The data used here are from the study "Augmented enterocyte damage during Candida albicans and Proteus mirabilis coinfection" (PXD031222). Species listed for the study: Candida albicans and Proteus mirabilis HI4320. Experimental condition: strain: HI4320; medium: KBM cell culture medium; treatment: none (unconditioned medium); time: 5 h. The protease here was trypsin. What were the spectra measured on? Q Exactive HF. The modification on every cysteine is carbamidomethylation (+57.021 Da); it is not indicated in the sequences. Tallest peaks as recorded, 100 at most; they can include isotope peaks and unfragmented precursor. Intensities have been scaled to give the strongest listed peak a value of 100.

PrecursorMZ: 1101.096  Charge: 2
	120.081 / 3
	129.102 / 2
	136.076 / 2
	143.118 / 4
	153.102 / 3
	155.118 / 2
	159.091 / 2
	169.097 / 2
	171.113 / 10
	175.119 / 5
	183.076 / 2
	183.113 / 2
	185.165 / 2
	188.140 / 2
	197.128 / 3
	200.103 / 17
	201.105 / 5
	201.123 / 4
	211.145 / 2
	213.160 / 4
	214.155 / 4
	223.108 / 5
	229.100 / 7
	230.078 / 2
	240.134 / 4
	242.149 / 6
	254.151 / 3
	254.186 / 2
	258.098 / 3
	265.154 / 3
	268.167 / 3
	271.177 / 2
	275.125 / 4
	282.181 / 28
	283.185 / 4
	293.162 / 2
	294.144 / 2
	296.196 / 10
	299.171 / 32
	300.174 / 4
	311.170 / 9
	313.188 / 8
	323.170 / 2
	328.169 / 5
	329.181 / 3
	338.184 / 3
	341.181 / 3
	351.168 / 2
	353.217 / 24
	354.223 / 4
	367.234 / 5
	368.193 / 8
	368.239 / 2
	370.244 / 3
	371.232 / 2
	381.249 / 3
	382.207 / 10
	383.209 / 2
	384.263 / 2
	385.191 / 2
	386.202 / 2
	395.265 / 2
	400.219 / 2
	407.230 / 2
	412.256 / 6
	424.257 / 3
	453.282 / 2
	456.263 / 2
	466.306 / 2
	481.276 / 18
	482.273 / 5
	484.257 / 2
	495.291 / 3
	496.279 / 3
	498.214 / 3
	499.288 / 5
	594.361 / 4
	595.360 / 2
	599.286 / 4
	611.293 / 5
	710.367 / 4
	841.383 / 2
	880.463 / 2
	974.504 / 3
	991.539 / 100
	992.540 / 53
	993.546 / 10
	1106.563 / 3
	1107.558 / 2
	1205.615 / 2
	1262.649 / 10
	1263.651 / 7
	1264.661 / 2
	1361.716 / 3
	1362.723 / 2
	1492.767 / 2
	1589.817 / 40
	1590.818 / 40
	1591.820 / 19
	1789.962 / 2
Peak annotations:
| m/z | ion |
|---|---|
| 136.076 | immonium Y |
| 143.118 | a2 |
| 153.102 | b2-H2O |
| 169.097 | int(PA) |
| 171.113 | b2 |
| 175.119 | y1 |
| 183.113 | int(LS-H2O) |
| 185.165 | int(LV-CO) |
| 200.103 | int(AQ) |
| 201.105 | int(PM-CO) |
| 201.123 | int(LS) |
| 211.145 | int(IP) |
| 213.160 | int(LV) |
| 214.155 | int(QL-CO) |
| 229.100 | int(PM) |
| 242.149 | int(QL) |
| 271.177 | a3 |
| 282.181 | int(PAL) |
| 283.185 | int(PAL) isotope |
| 299.171 | b3 |
| 300.174 | b3 isotope |
| 311.170 | int(QLS-H2O) |
| 313.188 | int(AQL) |
| 328.169 | int(PMV) |
| 329.181 | int(QLS) |
| 338.184 | y2 |
| 381.249 | int(PALV) |
| 384.263 | a4 |
| 385.191 | int(PMVG) |
| 400.219 | int(AQLS) |
| 412.256 | b4 |
| 481.276 | b5-H2O |
| 484.257 | int(PMVGV) |
| 498.214 | y3 |
| 499.288 | b5 |
| 594.361 | b6-H2O |
| 595.360 | b6-H2O isotope |
| 599.286 | int(PMVGVD) |
| 611.293 | y4 |
| 710.367 | y5 |
| 974.504 | y8-NH3 |
| 991.539 | y8 |
| 992.540 | y8 isotope |
| 993.546 | y8 2nd isotope |
| 1106.563 | y9 |
| 1107.558 | y9 isotope |
| 1262.649 | y11 |
| 1263.651 | y11 isotope |
| 1264.661 | y11 2nd isotope |
| 1361.716 | y12 |
| 1362.723 | y12 isotope |
| 1492.767 | y13 |
| 1589.817 | y14 |
| 1590.818 | y14 isotope |
| 1591.820 | y14 2nd isotope |
Proposed peptides: {"VAQLSIPMVGVDPALVLCYR": "99%"}
Mods: only the fixed ones | Formula: C99H165N25O27S2 | Bond coverage: 15 of 19 | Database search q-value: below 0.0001 | Protein match: D-2-hydroxyglutarate dehydrogenase (PMI1419, B4EX54) | Organism: Proteus mirabilis | Neutral mass: 2200.177 Da